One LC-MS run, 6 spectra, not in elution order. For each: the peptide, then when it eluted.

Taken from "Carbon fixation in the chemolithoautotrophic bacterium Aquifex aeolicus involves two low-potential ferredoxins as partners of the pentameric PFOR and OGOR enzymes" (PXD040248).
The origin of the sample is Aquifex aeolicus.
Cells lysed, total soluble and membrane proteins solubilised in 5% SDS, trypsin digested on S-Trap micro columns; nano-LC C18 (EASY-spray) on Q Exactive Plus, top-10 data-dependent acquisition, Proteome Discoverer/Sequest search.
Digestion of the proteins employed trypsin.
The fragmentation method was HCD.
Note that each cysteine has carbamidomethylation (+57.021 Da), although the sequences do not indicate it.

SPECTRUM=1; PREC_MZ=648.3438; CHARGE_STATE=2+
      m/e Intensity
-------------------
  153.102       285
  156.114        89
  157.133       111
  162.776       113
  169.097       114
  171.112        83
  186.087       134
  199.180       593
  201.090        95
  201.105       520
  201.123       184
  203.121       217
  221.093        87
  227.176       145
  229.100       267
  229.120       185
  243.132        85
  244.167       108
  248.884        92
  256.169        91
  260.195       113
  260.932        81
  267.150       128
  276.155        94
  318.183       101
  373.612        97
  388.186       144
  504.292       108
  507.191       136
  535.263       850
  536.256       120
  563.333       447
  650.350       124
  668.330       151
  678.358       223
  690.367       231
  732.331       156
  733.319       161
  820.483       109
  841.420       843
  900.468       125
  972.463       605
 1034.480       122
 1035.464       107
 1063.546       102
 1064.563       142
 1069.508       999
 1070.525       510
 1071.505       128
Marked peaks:
a2 199.180
internal PM-CO 201.105
b2 227.176
internal PM 229.100
y2 244.167
internal PMYD 507.191
y8^2 535.263
y4 563.333
y5 678.358
y6 841.420
y7 972.463
y8 1069.508
Sequence: IIPMYDYRPK
Match confidence: 0.99
Eluted at 78.1 min

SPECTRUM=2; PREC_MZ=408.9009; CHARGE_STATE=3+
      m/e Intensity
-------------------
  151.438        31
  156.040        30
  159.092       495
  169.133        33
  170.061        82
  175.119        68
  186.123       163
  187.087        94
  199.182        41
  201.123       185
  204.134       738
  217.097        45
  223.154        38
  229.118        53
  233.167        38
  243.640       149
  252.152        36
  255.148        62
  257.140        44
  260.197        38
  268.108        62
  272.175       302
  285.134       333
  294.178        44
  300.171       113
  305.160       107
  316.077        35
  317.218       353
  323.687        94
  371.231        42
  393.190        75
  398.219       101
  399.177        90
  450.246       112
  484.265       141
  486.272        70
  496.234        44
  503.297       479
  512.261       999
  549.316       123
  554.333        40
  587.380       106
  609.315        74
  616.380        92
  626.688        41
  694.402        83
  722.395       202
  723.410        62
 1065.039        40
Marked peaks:
imm W 159.092
y2-H2O 186.123
y2 204.134
y4-NH3^2 243.640
y4^2 252.152
a2 257.140
internal LW-CO 272.175
b2 285.134
internal LW 300.171
b6^2 305.160
y3 317.218
b3 398.219
a5 484.265
y4-NH3 486.272
y4 503.297
b5 512.261
b6 609.315
y5 616.380
a7 694.402
b7 722.395
Sequence: FHIGGPLWIGK
Match confidence: 0.99
Eluted at 118.5 min

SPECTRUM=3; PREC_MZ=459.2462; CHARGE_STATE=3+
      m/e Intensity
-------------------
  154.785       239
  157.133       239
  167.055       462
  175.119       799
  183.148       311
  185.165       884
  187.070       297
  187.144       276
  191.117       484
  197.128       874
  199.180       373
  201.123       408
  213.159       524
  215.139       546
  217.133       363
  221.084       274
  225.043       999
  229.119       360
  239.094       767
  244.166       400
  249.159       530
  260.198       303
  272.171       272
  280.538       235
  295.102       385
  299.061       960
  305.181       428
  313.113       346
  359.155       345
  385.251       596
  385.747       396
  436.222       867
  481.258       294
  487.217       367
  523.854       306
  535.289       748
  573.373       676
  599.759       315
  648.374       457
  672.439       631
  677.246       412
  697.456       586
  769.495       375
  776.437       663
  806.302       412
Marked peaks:
y3 305.181
b4 359.155
y4 436.222
b5 487.217
y5 535.289
y6 648.374
y8 776.437
Sequence: ATDAQIGALVMGTK
Match confidence: 0.99
Eluted at 101.2 min

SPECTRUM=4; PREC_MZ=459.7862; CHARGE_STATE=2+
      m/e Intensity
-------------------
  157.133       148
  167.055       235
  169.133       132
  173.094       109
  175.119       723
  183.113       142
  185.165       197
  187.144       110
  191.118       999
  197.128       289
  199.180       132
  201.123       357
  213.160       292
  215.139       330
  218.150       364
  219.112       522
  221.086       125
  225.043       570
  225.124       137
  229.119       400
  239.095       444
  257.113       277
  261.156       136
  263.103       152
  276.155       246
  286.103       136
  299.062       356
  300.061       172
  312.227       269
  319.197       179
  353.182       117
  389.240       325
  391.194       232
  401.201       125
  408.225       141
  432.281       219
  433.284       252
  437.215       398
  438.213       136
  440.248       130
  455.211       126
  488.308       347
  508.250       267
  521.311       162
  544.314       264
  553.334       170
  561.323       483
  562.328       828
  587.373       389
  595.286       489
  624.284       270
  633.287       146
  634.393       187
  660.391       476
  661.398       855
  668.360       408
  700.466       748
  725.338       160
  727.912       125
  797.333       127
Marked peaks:
a2 191.118
b2 219.112
y2 276.155
internal LVV 312.227
y3 389.240
y4 488.308
y5 587.373
y6 700.466
Sequence: AFLVVLEK
Match confidence: 0.99
Probably mixed in: KPVDLDLSAFDR/3 at m/z 459.25, with y1 175.119, y3 437.215, b4 440.248, y4 508.250, b5 553.334, y5 595.286, b6 668.360
Eluted at 102.8 min

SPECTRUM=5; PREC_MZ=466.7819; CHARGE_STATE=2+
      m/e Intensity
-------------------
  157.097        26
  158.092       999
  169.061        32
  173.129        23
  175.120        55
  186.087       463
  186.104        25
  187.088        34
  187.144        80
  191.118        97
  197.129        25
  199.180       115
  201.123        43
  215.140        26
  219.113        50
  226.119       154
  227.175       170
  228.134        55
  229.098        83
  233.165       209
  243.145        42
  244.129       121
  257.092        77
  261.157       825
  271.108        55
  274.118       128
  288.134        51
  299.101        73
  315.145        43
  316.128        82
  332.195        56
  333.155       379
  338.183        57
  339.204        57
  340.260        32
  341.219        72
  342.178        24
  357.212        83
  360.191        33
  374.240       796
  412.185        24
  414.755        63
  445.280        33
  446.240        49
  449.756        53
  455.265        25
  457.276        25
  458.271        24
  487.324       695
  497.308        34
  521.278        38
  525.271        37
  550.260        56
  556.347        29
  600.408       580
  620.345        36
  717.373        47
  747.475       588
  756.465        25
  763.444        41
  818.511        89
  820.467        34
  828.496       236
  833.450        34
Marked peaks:
a2 158.092
b2-NH3 169.061
b2 186.087
b2 iso1 187.088
internal AF-CO 191.118
internal II-CO 199.180
internal AF 219.113
internal II 227.175
internal LN 228.134
y2-H2O 243.145
y2-NH3 244.129
y2 261.157
b3-H2O 315.145
b3-NH3 316.128
internal AFI 332.195
b3 333.155
internal IIL 340.260
internal ILN 341.219
y3-NH3 357.212
y3 374.240
internal AFII 445.280
b4 446.240
prec-NH3^2 458.271
y4 487.324
y5 600.408
y6 747.475
y7 818.511
Sequence: NAFIILNK
Match confidence: 0.99
Eluted at 85.6 min

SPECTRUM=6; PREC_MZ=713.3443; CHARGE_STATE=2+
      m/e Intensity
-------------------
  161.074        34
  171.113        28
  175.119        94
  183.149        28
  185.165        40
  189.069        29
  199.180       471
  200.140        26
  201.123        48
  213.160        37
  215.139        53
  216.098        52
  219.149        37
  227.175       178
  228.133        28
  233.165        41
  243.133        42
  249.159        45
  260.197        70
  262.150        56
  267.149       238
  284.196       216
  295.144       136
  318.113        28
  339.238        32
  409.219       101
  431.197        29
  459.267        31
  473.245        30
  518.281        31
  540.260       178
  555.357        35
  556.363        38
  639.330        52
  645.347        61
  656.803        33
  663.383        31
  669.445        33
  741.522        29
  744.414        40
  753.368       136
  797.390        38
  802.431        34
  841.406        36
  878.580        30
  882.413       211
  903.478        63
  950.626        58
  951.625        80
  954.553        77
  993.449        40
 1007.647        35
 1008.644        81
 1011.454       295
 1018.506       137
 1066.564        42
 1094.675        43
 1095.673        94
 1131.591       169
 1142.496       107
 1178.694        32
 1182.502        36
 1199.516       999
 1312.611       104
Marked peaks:
internal GM-CO 161.074
internal LG 171.113
y1 175.119
internal GM 189.069
a2 199.180
b2 227.175
y2 262.150
b3 284.196
internal GME 318.113
y3 409.219
internal LGME 431.197
y4 540.260
y5 639.330
y11^2 656.803
y6 753.368
y7 882.413
y8-H2O 993.449
y8 1011.454
y9 1142.496
y10 1199.516
y11 1312.611
Sequence: ILGMEENVMFSR
Match confidence: 0.99
Probably mixed in: FFLDTANVEEIK/2 at m/z 713.37, with y2 260.197, b2 295.144, y4 518.281, y7 802.431, y8 903.478, y9 1018.506, y10 1131.591
Eluted at 125.2 min